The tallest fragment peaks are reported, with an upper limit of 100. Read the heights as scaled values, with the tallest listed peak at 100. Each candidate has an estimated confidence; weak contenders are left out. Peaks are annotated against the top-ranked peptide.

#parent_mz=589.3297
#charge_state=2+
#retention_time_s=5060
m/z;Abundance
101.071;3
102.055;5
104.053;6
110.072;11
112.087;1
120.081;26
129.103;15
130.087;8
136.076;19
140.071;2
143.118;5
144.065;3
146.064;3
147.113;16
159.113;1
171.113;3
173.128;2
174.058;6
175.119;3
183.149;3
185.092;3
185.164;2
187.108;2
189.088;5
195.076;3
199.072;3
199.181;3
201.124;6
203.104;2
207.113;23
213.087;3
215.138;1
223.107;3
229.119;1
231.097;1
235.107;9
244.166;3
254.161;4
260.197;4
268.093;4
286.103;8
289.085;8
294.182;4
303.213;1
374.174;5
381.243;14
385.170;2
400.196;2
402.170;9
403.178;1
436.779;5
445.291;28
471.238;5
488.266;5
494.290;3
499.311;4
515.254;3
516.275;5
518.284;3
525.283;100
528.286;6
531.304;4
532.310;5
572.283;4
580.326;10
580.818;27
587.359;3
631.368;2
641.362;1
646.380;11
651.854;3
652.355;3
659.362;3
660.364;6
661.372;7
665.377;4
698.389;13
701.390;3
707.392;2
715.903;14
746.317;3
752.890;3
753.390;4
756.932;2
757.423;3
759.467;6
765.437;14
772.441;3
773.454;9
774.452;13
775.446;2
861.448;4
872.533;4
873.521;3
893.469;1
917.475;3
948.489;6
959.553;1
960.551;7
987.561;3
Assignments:
147.113 y1
303.213 y2
445.291 y7 2+
174.058 b1
289.085 b2
402.170 b3
515.254 b4
516.275 b8 2+
129.103 y1-H2O
130.087 y1-NH3
499.311 y4-NH3
646.380 y5-NH3
759.467 y6-NH3
436.779 y7-NH3 2+
494.290 y8-NH3 2+
146.064 a1
374.174 a3
580.326 prec-H2O 2+
580.818 prec-NH3 2+
104.053 immonium M
112.087 immonium R-NH3
120.081 immonium F
Interpretation: [+42.0106]-MDLLFGRRK 98%
Modified residues: acetylation on the N-terminus
Monoisotopic mass: 1176.6437 Da
Intensity explained: 31%
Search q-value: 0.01
Protein: Charged multivesicular body protein 2a (Chmp2a, Q9DB34)
Protein positions: 1-9
Organism: Mus musculus
Observed mass: 1176.645 Da
Residues the ladder does not order: F5-R7

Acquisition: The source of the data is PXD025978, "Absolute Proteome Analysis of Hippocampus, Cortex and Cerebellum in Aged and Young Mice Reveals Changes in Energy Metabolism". Sample: Mus musculus. Recorded for this sample: strain: C57BL/10J; extract: SDS lysate, MED FASP LysC and trypsin digest. Proteolytic enzyme: trypsin. Fragmentation was carried out by HCD, with Q Exactive HF as the instrument.